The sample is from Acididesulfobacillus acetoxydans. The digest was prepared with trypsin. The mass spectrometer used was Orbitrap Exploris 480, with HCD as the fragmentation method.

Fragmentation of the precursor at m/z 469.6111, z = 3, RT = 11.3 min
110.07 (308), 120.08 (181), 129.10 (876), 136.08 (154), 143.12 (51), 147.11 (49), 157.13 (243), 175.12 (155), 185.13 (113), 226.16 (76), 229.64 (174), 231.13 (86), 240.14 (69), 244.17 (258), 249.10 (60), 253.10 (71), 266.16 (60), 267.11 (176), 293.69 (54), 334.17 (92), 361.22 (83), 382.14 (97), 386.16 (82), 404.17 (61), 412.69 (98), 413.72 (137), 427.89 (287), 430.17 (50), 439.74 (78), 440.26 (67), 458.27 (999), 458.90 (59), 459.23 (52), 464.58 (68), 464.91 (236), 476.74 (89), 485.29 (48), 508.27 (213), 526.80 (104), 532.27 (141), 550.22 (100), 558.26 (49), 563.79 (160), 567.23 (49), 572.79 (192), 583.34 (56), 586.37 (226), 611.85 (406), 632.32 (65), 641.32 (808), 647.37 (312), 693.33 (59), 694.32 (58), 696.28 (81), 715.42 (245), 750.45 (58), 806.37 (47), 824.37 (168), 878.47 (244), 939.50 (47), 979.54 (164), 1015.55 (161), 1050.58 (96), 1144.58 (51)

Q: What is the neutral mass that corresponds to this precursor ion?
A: 1405.811 Da, obtained as 3 × (m/z − 1.00728).

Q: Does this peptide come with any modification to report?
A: No.

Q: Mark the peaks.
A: y1 +K = 147.11, y2 +P = 244.17, y8 = 939.50, y9++ +L = 526.80, y10++ +I = 583.34, y11++ +G = 611.85, y12++ +A = 647.37, b2 +LA = 185.13, y1-H2O = 129.10, y2-H2O = 226.16, a2 = 157.13, imm(H) = 110.07

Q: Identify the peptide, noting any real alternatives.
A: LAGILTTRAEHPK
Estimated probability: 99%
Another precursor seems to contribute: KHEHYEKPSVR, 3+, precursor 470.58. Ions: y1 = 175.12, b2 = 266.16, y3 = 361.22, y4 = 458.27, y5 = 586.37, y6 = 715.42, b6 = 824.37, y7 = 878.47, y9 = 1144.58